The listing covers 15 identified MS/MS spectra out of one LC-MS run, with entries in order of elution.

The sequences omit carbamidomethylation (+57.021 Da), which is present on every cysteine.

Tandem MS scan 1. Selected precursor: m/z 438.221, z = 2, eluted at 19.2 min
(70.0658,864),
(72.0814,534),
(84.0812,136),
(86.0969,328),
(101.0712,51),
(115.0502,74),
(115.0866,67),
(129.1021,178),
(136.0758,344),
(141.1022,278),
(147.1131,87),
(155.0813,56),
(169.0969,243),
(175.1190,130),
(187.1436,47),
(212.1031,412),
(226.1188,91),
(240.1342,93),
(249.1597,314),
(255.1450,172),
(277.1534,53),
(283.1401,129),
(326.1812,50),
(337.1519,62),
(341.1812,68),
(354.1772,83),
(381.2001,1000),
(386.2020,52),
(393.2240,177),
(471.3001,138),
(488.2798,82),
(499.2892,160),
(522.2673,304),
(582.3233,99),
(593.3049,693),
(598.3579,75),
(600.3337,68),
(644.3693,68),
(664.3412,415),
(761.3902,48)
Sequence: GGPAAEFAR
ID confidence: near certain, 99%
Lower-ranked matches: none
Bonds covered: 6 of 8
Fragment matches: 70.0658 -> imm P, 115.0502 -> b2, 141.1022 -> internal-PA-CO, 155.0813 -> internal-GP, 169.0969 -> internal-PA, 175.1190 -> y1, 212.1031 -> b3, 226.1188 -> internal-GPA, 240.1342 -> internal-PAA, 255.1450 -> a4, 283.1401 -> b4, 326.1812 -> a5, 354.1772 -> b5, 381.2001 -> y7(2+), 393.2240 -> y3, 522.2673 -> y4, 593.3049 -> y5, 664.3412 -> y6, 761.3902 -> y7

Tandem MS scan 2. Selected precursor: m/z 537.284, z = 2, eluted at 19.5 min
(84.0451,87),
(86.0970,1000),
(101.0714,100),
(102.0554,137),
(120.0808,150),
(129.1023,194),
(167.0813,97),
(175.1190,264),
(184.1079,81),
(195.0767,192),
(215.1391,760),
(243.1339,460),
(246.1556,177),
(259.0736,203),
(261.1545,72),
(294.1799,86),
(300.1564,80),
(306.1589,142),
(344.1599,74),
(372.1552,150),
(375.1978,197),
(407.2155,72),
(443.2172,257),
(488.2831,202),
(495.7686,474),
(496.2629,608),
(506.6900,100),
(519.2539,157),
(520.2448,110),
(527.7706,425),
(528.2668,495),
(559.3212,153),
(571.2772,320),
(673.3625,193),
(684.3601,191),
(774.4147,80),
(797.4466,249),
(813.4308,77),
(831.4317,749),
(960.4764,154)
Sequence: LEGTNAIEAR
ID confidence: near certain, 99%
Lower-ranked matches: none
Bonds covered: 9 of 9
Fragment matches: 84.0451 -> imm E-H2O, 86.0970 -> imm L/I, 102.0554 -> imm E, 175.1190 -> y1, 215.1391 -> a2, 243.1339 -> b2, 246.1556 -> y2, 300.1564 -> b3, 375.1978 -> y3, 407.2155 -> y8-H2O(2+), 488.2831 -> y4, 559.3212 -> y5, 673.3625 -> y6, 774.4147 -> y7, 813.4308 -> y8-H2O, 831.4317 -> y8, 960.4764 -> y9

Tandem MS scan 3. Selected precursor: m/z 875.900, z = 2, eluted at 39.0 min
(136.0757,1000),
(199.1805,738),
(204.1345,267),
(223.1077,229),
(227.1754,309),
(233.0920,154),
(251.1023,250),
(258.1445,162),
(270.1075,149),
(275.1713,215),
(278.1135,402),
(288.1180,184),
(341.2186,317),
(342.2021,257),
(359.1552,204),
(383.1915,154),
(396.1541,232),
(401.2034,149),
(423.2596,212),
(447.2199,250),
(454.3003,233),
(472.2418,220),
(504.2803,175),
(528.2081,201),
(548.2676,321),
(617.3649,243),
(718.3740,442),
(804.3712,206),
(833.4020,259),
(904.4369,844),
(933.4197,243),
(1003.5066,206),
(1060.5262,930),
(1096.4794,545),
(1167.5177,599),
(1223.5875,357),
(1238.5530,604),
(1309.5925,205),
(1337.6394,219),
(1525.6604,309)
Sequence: YSYNYGVADGLTGDQK
ID confidence: near certain, 99%
Lower-ranked matches: none
Bonds covered: 11 of 15
Fragment matches: 136.0757 -> imm Y, 223.1077 -> a2, 233.0920 -> b2-H2O, 251.1023 -> b2, 258.1445 -> y2-NH3, 275.1713 -> y2, 278.1135 -> internal-YN, 396.1541 -> b3-H2O, 447.2199 -> y4, 528.2081 -> b4, 548.2676 -> y5, 718.3740 -> y7, 833.4020 -> y8, 904.4369 -> y9, 1003.5066 -> y10, 1060.5262 -> y11, 1223.5875 -> y12, 1337.6394 -> y13
Probably mixed in: LIDTAAAYENEEDIGK/2 at m/z 876.42, with 204.1345 -> y2, 227.1754 -> b2, 342.2021 -> b3, 804.3712 -> y7, 933.4197 -> y8, 1096.4794 -> y9, 1167.5177 -> y10, 1238.5530 -> y11, 1309.5925 -> y12, 1525.6604 -> y14

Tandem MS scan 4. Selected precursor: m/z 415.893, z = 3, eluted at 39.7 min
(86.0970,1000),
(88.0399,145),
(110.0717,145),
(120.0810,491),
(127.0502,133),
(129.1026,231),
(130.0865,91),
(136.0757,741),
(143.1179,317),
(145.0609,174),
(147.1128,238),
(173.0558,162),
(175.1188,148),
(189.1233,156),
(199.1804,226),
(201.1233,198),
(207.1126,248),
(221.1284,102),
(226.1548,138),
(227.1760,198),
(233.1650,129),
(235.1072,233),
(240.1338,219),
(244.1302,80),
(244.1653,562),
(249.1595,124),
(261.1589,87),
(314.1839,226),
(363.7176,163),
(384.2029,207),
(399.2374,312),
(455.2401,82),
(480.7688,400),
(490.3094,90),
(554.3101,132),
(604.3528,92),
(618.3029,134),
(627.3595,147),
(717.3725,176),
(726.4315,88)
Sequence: DGLYAVHFVPK
ID confidence: near certain, 99%
Lower-ranked matches: none
Bonds covered: 7 of 10
Fragment matches: 86.0970 -> imm L/I, 88.0399 -> a1, 110.0717 -> imm H, 120.0810 -> imm F, 129.1026 -> y1-H2O, 130.0865 -> y1-NH3, 136.0757 -> imm Y, 145.0609 -> a2, 147.1128 -> y1, 173.0558 -> b2, 207.1126 -> internal-YA-CO, 226.1548 -> y2-H2O, 235.1072 -> internal-YA, 244.1653 -> y2, 314.1839 -> y5(2+), 363.7176 -> y6(2+), 384.2029 -> internal-VHF, 399.2374 -> y7(2+), 455.2401 -> internal-AVHF, 480.7688 -> y8(2+), 627.3595 -> y5, 726.4315 -> y6

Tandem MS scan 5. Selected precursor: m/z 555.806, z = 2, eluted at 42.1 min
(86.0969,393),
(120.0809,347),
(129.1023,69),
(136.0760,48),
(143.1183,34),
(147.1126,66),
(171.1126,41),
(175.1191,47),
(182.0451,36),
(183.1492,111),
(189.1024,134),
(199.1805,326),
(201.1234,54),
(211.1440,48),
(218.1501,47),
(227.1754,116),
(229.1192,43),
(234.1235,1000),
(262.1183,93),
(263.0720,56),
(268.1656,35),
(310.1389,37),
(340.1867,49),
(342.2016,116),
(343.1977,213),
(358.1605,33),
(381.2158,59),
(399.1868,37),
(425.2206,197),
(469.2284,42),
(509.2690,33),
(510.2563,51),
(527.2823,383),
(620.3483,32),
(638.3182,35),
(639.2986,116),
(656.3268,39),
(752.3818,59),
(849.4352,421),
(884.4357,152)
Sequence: LLDLEPPDAK
ID confidence: near certain, 99%
Lower-ranked matches: none
Bonds covered: 6 of 9
Fragment matches: 86.0969 -> imm L/I, 129.1023 -> y1-H2O, 147.1126 -> y1, 199.1805 -> a2, 201.1234 -> y2-NH3, 218.1501 -> y2, 227.1754 -> b2, 310.1389 -> internal-PPD, 340.1867 -> internal-LEP, 342.2016 -> b3, 358.1605 -> internal-DLE, 509.2690 -> y5-H2O, 510.2563 -> y5-NH3, 527.2823 -> y5, 638.3182 -> y6-H2O, 639.2986 -> y6-NH3, 656.3268 -> y6, 752.3818 -> y7-NH3, 884.4357 -> y8

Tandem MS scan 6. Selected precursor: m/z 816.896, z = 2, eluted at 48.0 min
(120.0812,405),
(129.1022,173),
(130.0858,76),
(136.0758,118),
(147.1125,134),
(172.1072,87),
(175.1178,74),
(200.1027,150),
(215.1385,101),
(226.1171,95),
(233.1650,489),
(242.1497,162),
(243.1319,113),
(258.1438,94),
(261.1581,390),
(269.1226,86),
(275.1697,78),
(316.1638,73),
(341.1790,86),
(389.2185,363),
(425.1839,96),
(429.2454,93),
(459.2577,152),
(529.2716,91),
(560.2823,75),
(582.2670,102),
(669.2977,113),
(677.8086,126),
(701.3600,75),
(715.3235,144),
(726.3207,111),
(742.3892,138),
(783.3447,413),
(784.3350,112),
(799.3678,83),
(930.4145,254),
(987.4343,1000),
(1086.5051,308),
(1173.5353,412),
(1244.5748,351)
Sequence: FLQASVGFGGSCFQK
ID confidence: near certain, 99%
Lower-ranked matches: none
Bonds covered: 12 of 14
Fragment matches: 120.0812 -> imm F, 129.1022 -> y1-H2O, 130.0858 -> y1-NH3, 147.1125 -> y1, 172.1072 -> internal-QA-CO, 200.1027 -> internal-QA, 233.1650 -> a2, 242.1497 -> internal-LQ, 258.1438 -> y2-NH3, 261.1581 -> b2, 275.1697 -> y2, 389.2185 -> b3, 529.2716 -> b5-H2O, 582.2670 -> y4, 669.2977 -> y5, 677.8086 -> y13-H2O(2+), 726.3207 -> y6, 783.3447 -> y7, 930.4145 -> y8, 987.4343 -> y9, 1086.5051 -> y10, 1173.5353 -> y11, 1244.5748 -> y12

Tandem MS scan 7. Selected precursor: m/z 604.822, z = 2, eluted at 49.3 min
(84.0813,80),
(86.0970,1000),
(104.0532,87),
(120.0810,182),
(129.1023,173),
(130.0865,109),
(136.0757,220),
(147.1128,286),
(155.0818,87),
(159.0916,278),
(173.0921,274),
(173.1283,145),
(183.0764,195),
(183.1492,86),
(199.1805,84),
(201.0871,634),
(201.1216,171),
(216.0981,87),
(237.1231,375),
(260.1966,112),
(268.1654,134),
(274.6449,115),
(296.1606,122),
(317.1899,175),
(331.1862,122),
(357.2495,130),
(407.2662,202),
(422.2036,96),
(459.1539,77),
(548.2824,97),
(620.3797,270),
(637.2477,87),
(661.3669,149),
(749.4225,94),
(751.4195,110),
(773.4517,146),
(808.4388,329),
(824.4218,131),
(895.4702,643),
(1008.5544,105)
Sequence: EAISGMGGVFLK
ID confidence: near certain, 99%
Lower-ranked matches: none
Bonds covered: 8 of 11
Fragment matches: 84.0813 -> imm K-NH3, 86.0970 -> imm L/I, 104.0532 -> imm M, 120.0810 -> imm F, 129.1023 -> y1-H2O, 130.0865 -> y1-NH3, 147.1128 -> y1, 173.0921 -> a2, 173.1283 -> internal-IS-CO, 183.0764 -> b2-H2O, 201.0871 -> b2, 201.1216 -> internal-IS, 260.1966 -> y2, 296.1606 -> b3-H2O, 407.2662 -> y3, 620.3797 -> y6, 751.4195 -> y7, 808.4388 -> y8, 895.4702 -> y9, 1008.5544 -> y10

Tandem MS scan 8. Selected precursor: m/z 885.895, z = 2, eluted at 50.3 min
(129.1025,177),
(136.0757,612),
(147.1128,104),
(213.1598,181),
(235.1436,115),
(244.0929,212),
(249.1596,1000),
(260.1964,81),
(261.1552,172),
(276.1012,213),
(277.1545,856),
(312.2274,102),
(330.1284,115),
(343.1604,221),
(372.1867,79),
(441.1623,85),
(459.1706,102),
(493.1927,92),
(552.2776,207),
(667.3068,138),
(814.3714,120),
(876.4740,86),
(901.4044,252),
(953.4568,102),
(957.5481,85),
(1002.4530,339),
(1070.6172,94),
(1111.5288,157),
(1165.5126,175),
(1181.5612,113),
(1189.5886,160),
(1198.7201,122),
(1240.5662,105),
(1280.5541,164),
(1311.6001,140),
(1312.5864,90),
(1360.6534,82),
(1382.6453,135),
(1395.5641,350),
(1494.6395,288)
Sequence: LYVDDYTSFDYQNK
ID confidence: near certain, 99%
Lower-ranked matches: none
Bonds covered: 11 of 13
Fragment matches: 129.1025 -> y1-H2O, 136.0757 -> imm Y, 147.1128 -> y1, 249.1596 -> a2, 261.1552 -> y2, 277.1545 -> b2, 330.1284 -> internal-VDD, 372.1867 -> y3-NH3, 493.1927 -> internal-YVDD, 552.2776 -> y4, 667.3068 -> y5, 814.3714 -> y6, 901.4044 -> y7, 1002.4530 -> y8, 1165.5126 -> y9, 1280.5541 -> y10, 1395.5641 -> y11, 1494.6395 -> y12

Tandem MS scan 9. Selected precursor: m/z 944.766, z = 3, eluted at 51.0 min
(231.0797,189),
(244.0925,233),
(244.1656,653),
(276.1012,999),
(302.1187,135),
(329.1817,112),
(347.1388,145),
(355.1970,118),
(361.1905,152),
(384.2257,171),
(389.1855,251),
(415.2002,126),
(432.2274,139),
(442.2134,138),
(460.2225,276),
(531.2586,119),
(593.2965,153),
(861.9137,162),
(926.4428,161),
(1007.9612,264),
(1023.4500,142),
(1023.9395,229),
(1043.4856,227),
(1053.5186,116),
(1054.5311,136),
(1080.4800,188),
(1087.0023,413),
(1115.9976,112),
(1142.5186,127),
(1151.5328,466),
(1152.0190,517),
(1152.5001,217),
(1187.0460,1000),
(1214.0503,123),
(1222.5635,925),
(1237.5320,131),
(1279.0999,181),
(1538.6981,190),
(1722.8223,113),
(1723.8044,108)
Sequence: SGMLAAESAYEALNSEKQETEGYEPK
ID confidence: near certain, 99%
Lower-ranked matches: none
Bonds covered: 13 of 25
Fragment matches: 244.1656 -> y2, 276.1012 -> b3, 355.1970 -> y3-H2O, 361.1905 -> a4, 389.1855 -> b4, 432.2274 -> a5, 442.2134 -> b5-H2O, 460.2225 -> b5, 531.2586 -> b6, 593.2965 -> y5, 861.9137 -> y15(2+), 926.4428 -> y16(2+), 1007.9612 -> y17(2+), 1043.4856 -> y18(2+), 1080.4800 -> y9, 1087.0023 -> y19(2+), 1142.5186 -> y20-H2O(2+), 1151.5328 -> y20(2+), 1187.0460 -> y21(2+), 1214.0503 -> y22-NH3(2+), 1222.5635 -> y22(2+), 1279.0999 -> y23(2+), 1538.6981 -> y13, 1722.8223 -> y15

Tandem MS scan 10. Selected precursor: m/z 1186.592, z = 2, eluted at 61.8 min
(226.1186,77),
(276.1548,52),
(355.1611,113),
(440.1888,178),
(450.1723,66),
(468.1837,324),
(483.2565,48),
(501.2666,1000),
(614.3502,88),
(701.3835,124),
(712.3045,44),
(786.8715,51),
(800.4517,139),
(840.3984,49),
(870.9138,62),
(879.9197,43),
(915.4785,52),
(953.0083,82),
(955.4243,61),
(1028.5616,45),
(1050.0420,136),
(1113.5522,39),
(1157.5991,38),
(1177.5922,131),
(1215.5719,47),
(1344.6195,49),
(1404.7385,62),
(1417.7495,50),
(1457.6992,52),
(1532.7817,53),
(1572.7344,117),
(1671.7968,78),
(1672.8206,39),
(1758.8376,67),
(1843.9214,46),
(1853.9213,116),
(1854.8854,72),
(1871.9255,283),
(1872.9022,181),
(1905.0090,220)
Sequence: TGDGHPFKDFLELDVSLPQEK
ID confidence: near certain, 99%
Lower-ranked matches: none
Bonds covered: 13 of 20
Fragment matches: 226.1186 -> internal-PQ, 276.1548 -> y2, 355.1611 -> internal-PQE, 440.1888 -> a5, 450.1723 -> b5-H2O, 468.1837 -> b5, 483.2565 -> y4-H2O, 501.2666 -> y4, 614.3502 -> y5, 701.3835 -> y6, 712.3045 -> b7, 786.8715 -> b14(2+), 800.4517 -> y7, 840.3984 -> b8, 870.9138 -> b16-H2O(2+), 879.9197 -> b16(2+), 915.4785 -> y8, 953.0083 -> y16(2+), 955.4243 -> b9, 1028.5616 -> y9, 1050.0420 -> y18(2+), 1157.5991 -> y10, 1177.5922 -> p-H2O(2+), 1215.5719 -> b11, 1344.6195 -> b12, 1417.7495 -> y12, 1457.6992 -> b13, 1532.7817 -> y13, 1572.7344 -> b14, 1671.7968 -> b15, 1758.8376 -> b16, 1843.9214 -> a17, 1853.9213 -> b17-H2O, 1854.8854 -> b17-NH3, 1871.9255 -> b17, 1905.0090 -> y16

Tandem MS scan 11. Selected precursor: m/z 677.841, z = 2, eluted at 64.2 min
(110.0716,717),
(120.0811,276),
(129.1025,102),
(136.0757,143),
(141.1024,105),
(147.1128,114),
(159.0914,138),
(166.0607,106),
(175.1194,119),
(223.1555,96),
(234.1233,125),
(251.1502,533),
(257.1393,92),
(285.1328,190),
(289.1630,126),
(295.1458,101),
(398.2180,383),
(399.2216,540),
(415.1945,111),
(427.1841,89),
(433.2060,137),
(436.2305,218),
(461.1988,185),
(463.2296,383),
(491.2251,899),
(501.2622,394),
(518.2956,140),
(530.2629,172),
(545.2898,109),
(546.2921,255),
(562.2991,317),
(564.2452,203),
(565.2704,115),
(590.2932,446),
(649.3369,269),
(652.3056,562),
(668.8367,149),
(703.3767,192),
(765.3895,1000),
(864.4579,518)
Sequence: [Gln->pyro-Glu]-QLEHVLSEFGGR
ID confidence: near certain, 99%
Lower-ranked matches: none
Bonds covered: 8 of 11
Fragment matches: 110.0716 -> imm H, 120.0811 -> imm F, 175.1194 -> y1, 289.1630 -> y3, 436.2305 -> y4, 463.2296 -> a4, 491.2251 -> b4, 501.2622 -> y9(2+), 562.2991 -> a5, 565.2704 -> y5, 590.2932 -> b5, 652.3056 -> y6, 668.8367 -> p-H2O(2+), 703.3767 -> b6, 765.3895 -> y7, 864.4579 -> y8

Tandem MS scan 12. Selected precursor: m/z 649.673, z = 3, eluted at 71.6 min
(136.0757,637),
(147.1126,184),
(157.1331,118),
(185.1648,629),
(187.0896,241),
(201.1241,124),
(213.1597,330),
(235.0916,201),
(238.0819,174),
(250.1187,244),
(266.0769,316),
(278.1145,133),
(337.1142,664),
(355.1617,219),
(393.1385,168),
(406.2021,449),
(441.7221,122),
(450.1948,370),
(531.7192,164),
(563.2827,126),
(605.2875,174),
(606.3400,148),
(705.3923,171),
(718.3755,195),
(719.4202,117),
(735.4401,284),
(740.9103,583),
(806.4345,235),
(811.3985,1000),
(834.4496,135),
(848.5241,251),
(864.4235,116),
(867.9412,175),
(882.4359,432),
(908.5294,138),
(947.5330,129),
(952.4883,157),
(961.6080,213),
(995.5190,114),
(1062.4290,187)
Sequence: IVYNDLYAIAPEQYFK
ID confidence: very likely, 90%
Lower-ranked matches: none
Bonds covered: 7 of 15
Fragment matches: 136.0757 -> imm Y, 147.1126 -> y1, 185.1648 -> a2, 213.1597 -> b2, 250.1187 -> internal-YN-CO, 278.1145 -> internal-YN, 355.1617 -> internal-PEQ, 393.1385 -> internal-YND, 406.2021 -> y6(2+), 441.7221 -> y7(2+), 605.2875 -> b5, 718.3755 -> b6, 811.3985 -> y6, 882.4359 -> y7, 995.5190 -> y8

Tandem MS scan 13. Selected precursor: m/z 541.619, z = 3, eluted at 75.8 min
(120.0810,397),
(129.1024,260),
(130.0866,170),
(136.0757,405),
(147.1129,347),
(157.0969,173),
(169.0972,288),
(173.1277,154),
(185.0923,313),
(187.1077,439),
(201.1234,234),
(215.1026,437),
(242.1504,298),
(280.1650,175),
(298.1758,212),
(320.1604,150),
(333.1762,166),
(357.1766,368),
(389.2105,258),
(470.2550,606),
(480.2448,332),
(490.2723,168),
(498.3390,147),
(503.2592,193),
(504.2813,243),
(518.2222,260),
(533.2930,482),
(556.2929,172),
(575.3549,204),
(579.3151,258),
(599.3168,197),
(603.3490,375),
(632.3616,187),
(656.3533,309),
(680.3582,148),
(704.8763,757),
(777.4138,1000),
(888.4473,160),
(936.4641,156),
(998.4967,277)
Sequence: QFINIAEDLVGFEK
ID confidence: very likely, 90%
Lower-ranked matches: none
Bonds covered: 5 of 13
Fragment matches: 120.0810 -> imm F, 129.1024 -> y1-H2O, 130.0866 -> y1-NH3, 147.1129 -> y1, 480.2448 -> y4, 503.2592 -> b4, 579.3151 -> y5, 599.3168 -> b5-NH3, 936.4641 -> y8
Probably mixed in: VGYLGLIQPFSDAIK/3 at m/z 540.97, with 157.0969 -> b2, 320.1604 -> b3, 533.2930 -> y5, 603.3490 -> b6, 680.3582 -> y6, 777.4138 -> y7

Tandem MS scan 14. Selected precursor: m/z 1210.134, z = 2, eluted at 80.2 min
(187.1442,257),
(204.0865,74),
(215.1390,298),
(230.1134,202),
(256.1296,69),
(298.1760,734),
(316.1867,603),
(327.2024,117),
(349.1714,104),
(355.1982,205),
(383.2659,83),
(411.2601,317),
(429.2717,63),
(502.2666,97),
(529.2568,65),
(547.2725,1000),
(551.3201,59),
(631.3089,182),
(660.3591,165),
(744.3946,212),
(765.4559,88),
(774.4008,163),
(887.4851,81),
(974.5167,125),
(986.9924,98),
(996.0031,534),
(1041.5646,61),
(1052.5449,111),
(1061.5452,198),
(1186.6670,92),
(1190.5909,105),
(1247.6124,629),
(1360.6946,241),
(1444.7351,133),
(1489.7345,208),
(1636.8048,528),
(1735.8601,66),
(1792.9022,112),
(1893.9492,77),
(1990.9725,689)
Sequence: TLTLPTGVFEIGESSLNLPTSDK
ID confidence: near certain, 99%
Lower-ranked matches: none
Bonds covered: 17 of 22
Fragment matches: 187.1442 -> a2, 215.1390 -> b2, 256.1296 -> internal-PTG, 298.1760 -> b3-H2O, 316.1867 -> b3, 349.1714 -> y3, 355.1982 -> internal-PTGV, 411.2601 -> b4-H2O, 429.2717 -> b4, 502.2666 -> internal-PTGVF, 529.2568 -> y5-H2O, 547.2725 -> y5, 631.3089 -> internal-PTGVFE, 660.3591 -> y6, 765.4559 -> b8-H2O, 774.4008 -> y7, 887.4851 -> y8, 974.5167 -> y9, 986.9924 -> y19-H2O(2+), 996.0031 -> y19(2+), 1041.5646 -> b10-H2O, 1052.5449 -> y20(2+), 1061.5452 -> y10, 1190.5909 -> y11, 1247.6124 -> y12, 1360.6946 -> y13, 1489.7345 -> y14, 1636.8048 -> y15, 1792.9022 -> y17, 1893.9492 -> y18

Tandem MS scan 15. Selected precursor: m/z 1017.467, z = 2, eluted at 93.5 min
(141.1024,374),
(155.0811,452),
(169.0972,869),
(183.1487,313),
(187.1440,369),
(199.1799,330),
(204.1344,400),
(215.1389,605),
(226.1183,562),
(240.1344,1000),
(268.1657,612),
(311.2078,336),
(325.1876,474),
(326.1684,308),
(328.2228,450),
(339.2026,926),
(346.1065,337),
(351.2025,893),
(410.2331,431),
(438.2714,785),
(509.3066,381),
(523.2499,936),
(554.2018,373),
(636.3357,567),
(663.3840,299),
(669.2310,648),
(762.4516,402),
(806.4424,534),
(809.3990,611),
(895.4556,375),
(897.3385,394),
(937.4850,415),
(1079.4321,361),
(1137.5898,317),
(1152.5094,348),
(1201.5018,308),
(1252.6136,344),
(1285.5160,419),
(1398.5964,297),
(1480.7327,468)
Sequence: [Acetyl]-MDGAHDLDSLMGLLGDFGK
ID confidence: near certain, 99%
Lower-ranked matches: none
Bonds covered: 13 of 18
Fragment matches: 204.1344 -> y2, 346.1065 -> b3, 351.2025 -> y3, 523.2499 -> y5, 554.2018 -> b5, 636.3357 -> y6, 669.2310 -> b6, 806.4424 -> y8, 809.3990 -> y15(2+), 897.3385 -> b8, 937.4850 -> y9, 1079.4321 -> b10-H2O, 1137.5898 -> y11, 1252.6136 -> y12, 1285.5160 -> b12, 1398.5964 -> b13, 1480.7327 -> y14

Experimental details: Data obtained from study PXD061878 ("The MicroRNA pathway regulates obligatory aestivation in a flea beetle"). Organism(s): Psylliodes chrysocephalus. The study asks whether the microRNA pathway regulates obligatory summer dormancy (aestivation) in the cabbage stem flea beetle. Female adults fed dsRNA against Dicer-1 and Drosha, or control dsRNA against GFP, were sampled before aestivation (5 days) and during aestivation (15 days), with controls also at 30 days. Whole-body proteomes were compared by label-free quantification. The sample: material: whole body, adult females (pool of 4). The protease here was trypsin. The instrument in this experiment was Q Exactive; ions were fragmented by HCD.